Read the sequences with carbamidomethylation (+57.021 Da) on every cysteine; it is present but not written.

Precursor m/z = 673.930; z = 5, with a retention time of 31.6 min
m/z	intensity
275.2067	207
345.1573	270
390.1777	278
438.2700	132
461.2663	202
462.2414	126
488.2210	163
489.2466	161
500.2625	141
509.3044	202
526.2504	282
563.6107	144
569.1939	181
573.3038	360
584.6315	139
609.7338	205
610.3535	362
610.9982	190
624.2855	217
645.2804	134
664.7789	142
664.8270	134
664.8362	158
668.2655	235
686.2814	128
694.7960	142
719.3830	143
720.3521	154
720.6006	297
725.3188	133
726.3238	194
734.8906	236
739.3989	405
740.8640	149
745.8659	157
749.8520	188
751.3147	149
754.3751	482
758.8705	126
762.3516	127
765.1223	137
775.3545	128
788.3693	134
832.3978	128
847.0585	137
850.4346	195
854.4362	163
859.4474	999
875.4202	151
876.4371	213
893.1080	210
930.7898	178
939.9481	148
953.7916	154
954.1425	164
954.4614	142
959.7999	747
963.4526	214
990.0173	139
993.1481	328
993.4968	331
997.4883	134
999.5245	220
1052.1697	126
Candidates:
  FGANVSDNDHVMTFLPLHNKEPYETAYKK 99%
Mods: none
Chemical formula: C152H225N39O46S
Calculated mass: 3364.6187 Da
Matched intensity: 45%
Bonds covered: 14 of 28
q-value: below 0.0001
Residues the ladder does not order: F1-N4, D7-N8, D9-T13, P16-L17, H18-E21, P22-Y23
Labelled peaks: y2+ (275.21) | b4+ (390.18) | y3+ (438.27) | b5+ (489.25) | y8++ (500.26) | y4+ (509.30) | y14+++ (573.30) | y5+ (610.35) | y15+++ (611.00) | b13-NH3++ (686.28) | b13++ (694.80) | PLHNKE internal (719.38) | PYETAY internal (725.32) | y6+ (739.40) | y12-NH3++ (745.87) | y12++ (754.38) | y14-H2O++ (850.43) | y21+++ (854.44) | y14++ (859.45) | y23+++ (930.79) | y24+++ (959.80) | y8+ (999.52)

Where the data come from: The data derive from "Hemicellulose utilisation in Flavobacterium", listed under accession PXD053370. The biological material was derived from Flavobacterium sp. F52. The sample: strain: DSM2064 (UW101); material: whole cells; medium: minimal A medium with xyloglucan. The protease here was trypsin. Measurements were performed with Orbitrap Fusion as the instrument.